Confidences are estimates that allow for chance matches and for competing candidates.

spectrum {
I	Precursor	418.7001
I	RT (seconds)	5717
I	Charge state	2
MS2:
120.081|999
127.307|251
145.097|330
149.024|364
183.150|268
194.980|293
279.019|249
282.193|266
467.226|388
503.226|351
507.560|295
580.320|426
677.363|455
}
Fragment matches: 120.081 = Imm-F | 503.226 = b5
Peptide call: SPFGNPFA
Confidence: possible, 60%
Other candidates: n/a
Neutral mass: 835.386 Da

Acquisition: Sample organism: Mus musculus. Enzyme: trypsin. Instrument: Orbitrap Exploris 480; fragmentation: HCD.